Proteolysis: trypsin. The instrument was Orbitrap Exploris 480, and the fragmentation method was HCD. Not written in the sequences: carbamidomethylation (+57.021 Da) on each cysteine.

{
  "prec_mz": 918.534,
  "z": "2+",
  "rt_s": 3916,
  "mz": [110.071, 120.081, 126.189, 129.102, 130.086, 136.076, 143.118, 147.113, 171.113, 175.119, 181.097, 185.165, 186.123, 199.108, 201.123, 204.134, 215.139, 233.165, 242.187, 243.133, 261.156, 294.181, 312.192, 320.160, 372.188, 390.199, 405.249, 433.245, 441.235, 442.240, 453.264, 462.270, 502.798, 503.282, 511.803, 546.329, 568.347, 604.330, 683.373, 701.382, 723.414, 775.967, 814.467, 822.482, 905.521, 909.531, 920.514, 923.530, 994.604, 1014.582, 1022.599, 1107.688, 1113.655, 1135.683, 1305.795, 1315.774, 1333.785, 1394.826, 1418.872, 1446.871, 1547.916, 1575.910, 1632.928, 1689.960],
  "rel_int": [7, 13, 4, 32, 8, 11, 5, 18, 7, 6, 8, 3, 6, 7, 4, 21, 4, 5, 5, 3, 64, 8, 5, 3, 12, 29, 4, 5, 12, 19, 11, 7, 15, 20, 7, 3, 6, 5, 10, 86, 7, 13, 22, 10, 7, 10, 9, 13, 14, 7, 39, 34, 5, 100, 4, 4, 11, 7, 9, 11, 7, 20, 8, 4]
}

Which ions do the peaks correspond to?
129.10: y1-H2O, 130.09: y1-NH3, 143.12: a2, 147.11: y1, 171.11: b2, 181.10: int. PT-H2O, 186.12: y2-H2O, 199.11: int. PT, 201.12: int. VT, 204.13: y2, 215.14: int. TL, 243.13: int. LE, 261.16: y3, 294.18: int. LPT-H2O, 312.19: int. LPT, 372.19: y4-H2O, 390.20: y4, 441.24: int. PTLE, 442.24: b4, 453.26: b9-H2O²⁺, 462.27: b9²⁺, 502.80: b10-H2O²⁺, 503.28: y5, 511.80: b10²⁺, 568.35: b11²⁺, 604.33: y6, 683.37: y7-H2O, 701.38: y7, 723.41: b7, 775.97: y15²⁺, 814.47: y8, 822.48: b8, 905.52: b9-H2O, 909.53: p-H2O²⁺, 923.53: b9, 994.60: a10, 1014.58: y10, 1022.60: b10, 1107.69: a11, 1113.66: y11, 1135.68: b11, 1305.80: a13, 1315.77: b13-H2O, 1333.79: b13, 1394.83: y14, 1418.87: a14, 1446.87: b14, 1547.92: a15, 1575.91: b15, 1632.93: b16, 1689.96: b17

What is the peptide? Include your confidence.
1) GIDRPAIVTVLPTLEGGK (prob. 99%)

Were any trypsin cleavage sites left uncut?
No.

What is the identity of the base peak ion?
The peak at m/z 1135.683 comes from b11, that is, the first 11 residues (GIDRPAIVTVL), charge 1+.

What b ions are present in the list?
b2, b4, b7, b8, b9, b10, b11, b13, b14, b15, b16 and b17.

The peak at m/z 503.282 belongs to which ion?
For m/z 503.282, the assignment is y5: the last 5 residues (LEGGK), charge 1+.